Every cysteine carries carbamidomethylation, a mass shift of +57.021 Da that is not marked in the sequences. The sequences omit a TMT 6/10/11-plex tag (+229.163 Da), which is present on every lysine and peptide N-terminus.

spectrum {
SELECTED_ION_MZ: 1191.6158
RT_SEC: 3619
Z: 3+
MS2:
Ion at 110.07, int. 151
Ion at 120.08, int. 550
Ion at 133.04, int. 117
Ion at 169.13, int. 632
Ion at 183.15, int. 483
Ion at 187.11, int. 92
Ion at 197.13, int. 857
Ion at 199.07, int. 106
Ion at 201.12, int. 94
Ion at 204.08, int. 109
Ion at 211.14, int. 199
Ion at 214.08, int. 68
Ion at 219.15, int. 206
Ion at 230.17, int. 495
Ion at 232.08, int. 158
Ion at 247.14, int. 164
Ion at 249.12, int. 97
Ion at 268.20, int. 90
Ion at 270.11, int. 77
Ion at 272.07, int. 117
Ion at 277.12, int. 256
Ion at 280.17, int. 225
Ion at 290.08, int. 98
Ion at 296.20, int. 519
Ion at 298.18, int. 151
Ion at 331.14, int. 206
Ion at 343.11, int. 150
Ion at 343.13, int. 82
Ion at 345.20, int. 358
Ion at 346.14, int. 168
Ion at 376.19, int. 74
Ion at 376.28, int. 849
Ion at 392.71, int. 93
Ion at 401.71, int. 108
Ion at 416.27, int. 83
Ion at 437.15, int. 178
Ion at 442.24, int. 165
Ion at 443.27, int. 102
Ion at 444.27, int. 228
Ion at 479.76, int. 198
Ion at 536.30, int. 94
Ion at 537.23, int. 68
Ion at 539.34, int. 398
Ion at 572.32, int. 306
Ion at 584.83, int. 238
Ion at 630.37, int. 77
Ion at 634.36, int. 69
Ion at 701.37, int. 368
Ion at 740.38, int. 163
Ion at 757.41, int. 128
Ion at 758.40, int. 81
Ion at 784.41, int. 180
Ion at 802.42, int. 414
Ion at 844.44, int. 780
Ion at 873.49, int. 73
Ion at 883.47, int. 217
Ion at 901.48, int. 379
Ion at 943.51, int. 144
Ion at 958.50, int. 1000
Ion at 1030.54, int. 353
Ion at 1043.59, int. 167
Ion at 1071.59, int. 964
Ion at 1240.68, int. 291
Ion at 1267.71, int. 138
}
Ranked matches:
1. DVQETVGLPVVFECAVSGSEPISVSW[Dioxidation]YK [0.90]
PTMs: dioxidation on W26; Intensity explained: 87%; Backbone bonds with an ion: 16 of 27; Observed mass: 3571.826 Da; Stretches of unproven order: P9-V10, V11-E20, P21-I22
Explained peaks: 376.28 = y1 | 539.34 = y2 | 757.41 = y3 | 844.44 = y4 | 943.51 = y5 | 1030.54 = y6 | 1240.68 = y8 | 345.20 = b1 | 444.27 = b2 | 572.32 = b3 | 701.37 = b4 | 802.42 = b5 | 901.48 = b6 | 958.50 = b7 | 1071.59 = b8 | 1267.71 = b10 | 740.38 = y3-NH3 | 784.41 = b5-H2O | 883.47 = b6-H2O | 416.27 = a2 | 873.49 = a6 | 1043.59 = a8 | 169.13 = int PV-CO | 183.15 = int LP-CO | 187.11 = int VS | 197.13 = int PV | 201.12 = int TV | 204.08 = int CA-CO | 211.14 = int LP | 219.15 = int VF-CO | 232.08 = int CA | 247.14 = int VF | 249.12 = int FE-CO | 272.07 = int EC-H2O | 277.12 = int FE | 280.17 = int PIS-H2O | 290.08 = int EC | 296.20 = int PVV | 298.18 = int PIS | 331.14 = int CAV | 376.19 = int VFE | 437.15 = int FEC | 443.27 = int PVVF | 120.08 = imm(F) | 133.04 = imm(C(cam)) | 230.17 = whole tag

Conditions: Organism: Mus musculus. The sample: strain: C57BL/6 background; material: tibialis anterior muscle; health: mixed: healthy and Duchenne muscular dystrophy models; multiplexed genotypes: wild type, mdx, mdx52 (3 mice each); fraction: IEF fraction 17. Enzymatic digestion was performed using trypsin. Which instrument and fragmentation? Q Exactive and HCD.